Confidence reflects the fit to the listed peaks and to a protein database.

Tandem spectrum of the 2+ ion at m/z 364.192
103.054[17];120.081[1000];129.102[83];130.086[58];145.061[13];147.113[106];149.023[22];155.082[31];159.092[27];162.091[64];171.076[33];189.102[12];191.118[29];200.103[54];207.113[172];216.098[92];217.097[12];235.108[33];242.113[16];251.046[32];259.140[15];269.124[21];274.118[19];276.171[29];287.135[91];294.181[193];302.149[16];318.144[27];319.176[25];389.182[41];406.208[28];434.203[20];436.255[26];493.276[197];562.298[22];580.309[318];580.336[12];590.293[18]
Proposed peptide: FSGAAFK (0.99)
Modified residues: none
Formula: C35H50N8O9
Calculated monoisotopic mass: 726.3701 Da
Share of listed intensity explained: 85%
Bonds covered: 5 of 6
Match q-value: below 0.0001
Source protein: MI domain-containing protein (CHLRE_12g529950v5, A0A2K3D4R1)
Position in protein: 584-590
Residues the ladder does not order: none
Assigned peaks: 120.081 = imm(F), 129.102 = y1-H2O, 130.086 = y1-NH3, 145.061 = int. SG, 147.113 = y1, 200.103 = int. GAA, 207.113 = a2, 216.098 = int. SGA, 217.097 = b2-H2O, 235.108 = b2, 274.118 = b3-H2O, 276.171 = y2-H2O, 287.135 = int. SGAA, 294.181 = y2, 406.208 = a5, 434.203 = b5, 436.255 = y4, 493.276 = y5, 562.298 = y6-H2O, 580.309 = y6

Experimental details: Species of origin: Chlamydomonas reinhardtii. Recorded for this sample: material: soluble secretome of mating gametes; extract: SDS-PAGE gel slice, tryptic digest. The enzyme used for digestion was trypsin. Measured on Orbitrap Fusion.